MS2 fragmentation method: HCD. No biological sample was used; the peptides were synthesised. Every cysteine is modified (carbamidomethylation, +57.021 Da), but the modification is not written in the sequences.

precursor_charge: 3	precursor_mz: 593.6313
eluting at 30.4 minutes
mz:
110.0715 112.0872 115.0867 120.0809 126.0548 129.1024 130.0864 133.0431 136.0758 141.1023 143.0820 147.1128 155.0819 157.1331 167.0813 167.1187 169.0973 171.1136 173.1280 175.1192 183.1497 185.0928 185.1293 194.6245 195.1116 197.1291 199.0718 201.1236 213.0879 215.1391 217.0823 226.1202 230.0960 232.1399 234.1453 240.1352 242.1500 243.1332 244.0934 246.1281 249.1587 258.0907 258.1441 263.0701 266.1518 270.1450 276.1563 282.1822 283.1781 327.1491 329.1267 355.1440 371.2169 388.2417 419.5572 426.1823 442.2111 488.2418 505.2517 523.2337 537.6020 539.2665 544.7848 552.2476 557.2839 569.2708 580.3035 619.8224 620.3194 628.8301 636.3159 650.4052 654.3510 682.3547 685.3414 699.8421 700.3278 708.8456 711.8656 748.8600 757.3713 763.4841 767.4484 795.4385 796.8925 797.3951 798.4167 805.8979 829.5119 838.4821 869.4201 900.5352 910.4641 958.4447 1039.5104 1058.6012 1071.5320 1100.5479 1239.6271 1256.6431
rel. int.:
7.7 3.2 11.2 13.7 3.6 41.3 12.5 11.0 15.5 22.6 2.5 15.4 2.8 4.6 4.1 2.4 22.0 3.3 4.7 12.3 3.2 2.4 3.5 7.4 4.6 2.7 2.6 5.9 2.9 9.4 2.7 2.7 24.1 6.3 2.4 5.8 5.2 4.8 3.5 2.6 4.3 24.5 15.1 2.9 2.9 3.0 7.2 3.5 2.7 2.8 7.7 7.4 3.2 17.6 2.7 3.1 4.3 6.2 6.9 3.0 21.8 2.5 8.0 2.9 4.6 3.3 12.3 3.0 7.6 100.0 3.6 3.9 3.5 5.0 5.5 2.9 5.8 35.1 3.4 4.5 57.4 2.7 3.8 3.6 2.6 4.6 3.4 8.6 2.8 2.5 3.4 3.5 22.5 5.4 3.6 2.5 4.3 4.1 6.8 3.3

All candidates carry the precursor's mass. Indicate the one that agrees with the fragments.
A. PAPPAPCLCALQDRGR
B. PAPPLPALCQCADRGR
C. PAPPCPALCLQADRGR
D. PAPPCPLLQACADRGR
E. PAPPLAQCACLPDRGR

C. Matched b and y ions: 11 for A, 9 for B, 15 for C, 13 for D and 9 for E.

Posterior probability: 99%
Assigned peaks: y1 at 175.1192, y2 at 232.1399, y3 at 388.2417, y3^2+ at 194.6245, y8^2+ at 488.2418, y9^2+ at 544.7848, y10^2+ at 580.3035, y11 at 1256.6431, y11^2+ at 628.8301, y12^2+ at 708.8456, y13^2+ at 757.3713, y13^3+ at 505.2517, y14^2+ at 805.8979, y14^3+ at 537.6020, b2 at 169.0973, b3 at 266.1518, b5 at 523.2337, y3-17 at 371.2169, y4-18^2+ at 243.1332, y5-17 at 557.2839, y6-17 at 685.3414, y7-17 at 798.4167, y8-17 at 958.4447, y9-17 at 1071.5320, y11-17 at 1239.6271, y11-18^2+ at 619.8224, y11-17^2+ at 620.3194, y12-18^2+ at 699.8421, y12-17^2+ at 700.3278, y13-17^2+ at 748.8600, y14-18^2+ at 796.8925, a2 at 141.1023, int AL-28 at 157.1331, int PP-28 at 167.1187, int AL at 185.1293, int PP at 195.1116, int PC-28 at 230.0960, int LQ at 242.1500, int PC at 258.0907, int PAL at 282.1822, int CPA at 329.1267, int PPC at 355.1440, int APPC at 426.1823, int CPAL at 442.2111, int PCPAL at 539.2665, int PPCPAL at 636.3159, imm R-17 at 112.0872, imm C(cam) at 133.0431, y14-18^2+ iso1 at 797.3951